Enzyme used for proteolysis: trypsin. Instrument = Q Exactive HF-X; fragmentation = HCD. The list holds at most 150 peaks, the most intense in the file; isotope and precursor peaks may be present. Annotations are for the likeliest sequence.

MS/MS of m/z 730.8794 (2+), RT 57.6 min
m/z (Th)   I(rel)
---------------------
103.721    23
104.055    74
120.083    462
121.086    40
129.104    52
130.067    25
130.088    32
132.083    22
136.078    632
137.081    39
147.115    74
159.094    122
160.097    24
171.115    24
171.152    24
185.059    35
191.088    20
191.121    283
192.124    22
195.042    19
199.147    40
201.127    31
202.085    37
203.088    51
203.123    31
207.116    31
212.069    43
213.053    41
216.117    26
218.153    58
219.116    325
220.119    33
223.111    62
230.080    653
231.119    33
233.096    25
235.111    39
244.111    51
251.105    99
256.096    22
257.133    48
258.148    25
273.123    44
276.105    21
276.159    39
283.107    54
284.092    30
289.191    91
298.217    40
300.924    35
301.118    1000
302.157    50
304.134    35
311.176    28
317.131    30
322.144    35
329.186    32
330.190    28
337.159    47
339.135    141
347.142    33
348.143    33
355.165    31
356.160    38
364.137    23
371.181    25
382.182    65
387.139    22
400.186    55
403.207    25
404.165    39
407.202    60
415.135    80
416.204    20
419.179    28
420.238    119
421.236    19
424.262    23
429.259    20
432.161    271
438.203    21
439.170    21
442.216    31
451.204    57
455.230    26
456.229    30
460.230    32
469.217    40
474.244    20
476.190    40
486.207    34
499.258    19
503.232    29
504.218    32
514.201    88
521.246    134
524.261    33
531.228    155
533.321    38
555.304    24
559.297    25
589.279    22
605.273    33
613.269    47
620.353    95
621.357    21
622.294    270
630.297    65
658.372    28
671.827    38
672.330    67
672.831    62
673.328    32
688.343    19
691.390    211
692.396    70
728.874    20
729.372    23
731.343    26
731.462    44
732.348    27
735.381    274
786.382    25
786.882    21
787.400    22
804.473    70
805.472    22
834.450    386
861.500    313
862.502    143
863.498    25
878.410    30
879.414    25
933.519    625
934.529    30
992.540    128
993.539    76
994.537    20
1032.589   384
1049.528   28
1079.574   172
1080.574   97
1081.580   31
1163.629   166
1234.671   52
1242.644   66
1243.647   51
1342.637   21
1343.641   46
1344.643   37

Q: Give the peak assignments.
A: 147.115 y1 +K; 218.153 y2 +A; 289.191 y3 +A; 420.238 y4 +M; 533.321 y5 +I; 620.353 y6 +S; 691.390 y7 +A; 804.473 y8 +I; 861.500 y9 +G; 992.540 y10 +M; 1079.574 y11 +S; 1242.644 y12 +Y; 219.116 b2 +FA; 382.182 b3 +Y; 469.217 b4 +S; 129.104 y1-H2O; 130.088 y1-NH3; 201.127 y2-NH3; 403.207 y4-NH3; 451.204 b4-H2O; 191.121 a2; 276.105 int. SMG; 302.157 int. MGI; 304.134 int. AYS-H2O; 322.144 int. AYS; 329.186 int. GIAS; 439.170 int. YSMG; 104.055 M immonium; 120.083 F immonium; 136.078 Y immonium; 121.086 F immonium+i; 137.081 Y immonium+i; 192.124 a2+i; 220.119 b2+i; 621.357 y6+i; 692.396 y7+i; 805.472 y8+i; 862.502 y9+i; 863.498 y9+2i; 993.539 y10+i; 994.537 y10+2i; 1080.574 y11+i; 1081.580 y11+2i; 1243.647 y12+i

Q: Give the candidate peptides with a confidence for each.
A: FAYSMGIASIMAAK
Est. probability: 99%

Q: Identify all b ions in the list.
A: b2, b3 and b4.